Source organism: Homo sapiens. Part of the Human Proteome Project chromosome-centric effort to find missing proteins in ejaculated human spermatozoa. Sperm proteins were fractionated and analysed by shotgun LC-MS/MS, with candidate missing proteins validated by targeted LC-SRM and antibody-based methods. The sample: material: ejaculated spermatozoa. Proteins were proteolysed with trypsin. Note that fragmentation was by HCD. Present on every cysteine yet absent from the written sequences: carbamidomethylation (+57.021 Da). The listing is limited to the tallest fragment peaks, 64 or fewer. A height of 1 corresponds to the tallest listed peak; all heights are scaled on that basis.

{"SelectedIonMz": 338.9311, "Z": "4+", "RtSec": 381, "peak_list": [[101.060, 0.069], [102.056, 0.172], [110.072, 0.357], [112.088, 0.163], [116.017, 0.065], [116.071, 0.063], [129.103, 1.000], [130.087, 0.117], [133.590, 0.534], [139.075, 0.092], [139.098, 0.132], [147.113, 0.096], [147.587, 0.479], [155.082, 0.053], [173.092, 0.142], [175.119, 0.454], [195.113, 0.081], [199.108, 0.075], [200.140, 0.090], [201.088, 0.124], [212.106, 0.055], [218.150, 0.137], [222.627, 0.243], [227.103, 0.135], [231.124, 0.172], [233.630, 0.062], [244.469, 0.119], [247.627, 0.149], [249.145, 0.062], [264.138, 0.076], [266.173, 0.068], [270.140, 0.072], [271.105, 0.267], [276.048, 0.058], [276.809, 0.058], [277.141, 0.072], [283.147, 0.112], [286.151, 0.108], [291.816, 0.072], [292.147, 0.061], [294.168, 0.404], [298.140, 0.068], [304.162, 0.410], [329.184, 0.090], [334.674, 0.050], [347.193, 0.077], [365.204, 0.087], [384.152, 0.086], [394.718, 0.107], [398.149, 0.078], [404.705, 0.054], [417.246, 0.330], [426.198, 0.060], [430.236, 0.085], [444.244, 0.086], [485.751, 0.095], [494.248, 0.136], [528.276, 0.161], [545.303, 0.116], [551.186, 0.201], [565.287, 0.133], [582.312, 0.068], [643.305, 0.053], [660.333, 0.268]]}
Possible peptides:
#1 RHAEAKDQLER | very strong, 99%
Elemental formula: C55H93N21O19; Precursor mass error: -0.3 ppm; Source protein: Outer dynein arm-docking complex subunit 3 (ODAD3, A5D8V7); Location: 444-454; Organism: Homo sapiens
Annotation: 175.119 [y1], 304.162 [y2], 417.246 [y3], 545.303 [y4], 660.333 [y5], 394.718 [y6^2+], 430.236 [y7^2+], 294.168 [b2], 147.587 [b2^2+], 365.204 [b3], 494.248 [b4], 247.627 [b4^2+], 565.287 [b5], 283.147 [b5^2+], 347.193 [b6^2+], 404.705 [b7^2+], 270.140 [b7^3+], 286.151 [y2-H2O], 528.276 [y4-NH3], 643.305 [y5-NH3], 485.751 [y8-H2O^2+], 277.141 [b2-NH3], 139.075 [b2-NH3^2+], 266.173 [a2], 334.674 [p-NH3^4+], 173.092 [AE-CO internal], 200.140 [AK internal], 201.088 [AE internal], 329.184 [EAK internal], 102.056 [imm. E], 110.072 [imm. H], 112.088 [imm. R-NH3]